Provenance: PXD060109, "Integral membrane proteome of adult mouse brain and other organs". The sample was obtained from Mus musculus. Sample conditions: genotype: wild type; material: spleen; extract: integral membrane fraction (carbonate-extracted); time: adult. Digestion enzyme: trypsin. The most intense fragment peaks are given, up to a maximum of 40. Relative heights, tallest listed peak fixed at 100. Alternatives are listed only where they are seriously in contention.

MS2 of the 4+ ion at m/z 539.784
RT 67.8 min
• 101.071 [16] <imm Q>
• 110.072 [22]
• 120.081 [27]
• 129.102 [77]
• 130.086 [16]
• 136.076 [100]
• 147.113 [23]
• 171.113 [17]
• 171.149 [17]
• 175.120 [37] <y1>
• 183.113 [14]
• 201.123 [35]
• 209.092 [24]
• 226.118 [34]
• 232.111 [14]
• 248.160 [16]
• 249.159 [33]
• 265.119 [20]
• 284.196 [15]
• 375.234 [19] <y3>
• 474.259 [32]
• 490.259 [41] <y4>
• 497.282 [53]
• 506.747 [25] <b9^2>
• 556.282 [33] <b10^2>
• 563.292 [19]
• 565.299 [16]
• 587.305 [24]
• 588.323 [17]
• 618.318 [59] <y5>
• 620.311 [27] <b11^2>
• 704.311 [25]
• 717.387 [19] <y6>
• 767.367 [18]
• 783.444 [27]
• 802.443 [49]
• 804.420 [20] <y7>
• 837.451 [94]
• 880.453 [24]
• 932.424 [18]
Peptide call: KGNKEPNPM[+15.9949]VQLSVQDVTR (99%)
Modified residues: oxidation on M9
Theoretical neutral mass: 2155.1056 Da
Share of listed intensity explained: 24%
Backbone bonds with an ion: 9 of 18
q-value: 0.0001
Protein match: Extended synaptotagmin-1 (Esyt1, Q3U7R1)
Species: Mus musculus